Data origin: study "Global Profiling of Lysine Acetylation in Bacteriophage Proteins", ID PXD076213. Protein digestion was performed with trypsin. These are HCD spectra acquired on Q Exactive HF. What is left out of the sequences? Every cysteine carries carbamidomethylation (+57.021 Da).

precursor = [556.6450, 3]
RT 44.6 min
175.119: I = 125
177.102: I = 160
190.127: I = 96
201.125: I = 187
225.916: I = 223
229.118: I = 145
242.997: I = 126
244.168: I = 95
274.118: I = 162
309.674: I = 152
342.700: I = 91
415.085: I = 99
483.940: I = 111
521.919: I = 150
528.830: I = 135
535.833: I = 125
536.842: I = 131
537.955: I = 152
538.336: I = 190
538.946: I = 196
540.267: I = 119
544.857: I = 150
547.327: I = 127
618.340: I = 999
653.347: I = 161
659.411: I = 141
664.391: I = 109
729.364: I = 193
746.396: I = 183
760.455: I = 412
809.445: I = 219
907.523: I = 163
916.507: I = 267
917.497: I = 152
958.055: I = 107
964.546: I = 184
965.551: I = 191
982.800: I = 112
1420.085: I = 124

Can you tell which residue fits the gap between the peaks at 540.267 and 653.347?
Gap 113.080: leucine or isoleucine (L/I), residue mass 113.084.

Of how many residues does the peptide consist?
Its length is 15 residues.

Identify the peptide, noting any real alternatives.
VEVDPLVGLQPFQAR, probability 99%

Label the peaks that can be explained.
618.340 y5+; 916.507 y8+; 809.445 b8+; 729.364 y6-NH3+; 201.125 a2+; 746.396 y6+; 653.347 b6+; 309.674 y5++; 229.118 b2+; 175.119 y1+; 540.267 b5+

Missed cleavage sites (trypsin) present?
None present.

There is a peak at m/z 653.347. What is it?
m/z 653.347, ion b6+, the first 6 residues (VEVDPL), charge 1+.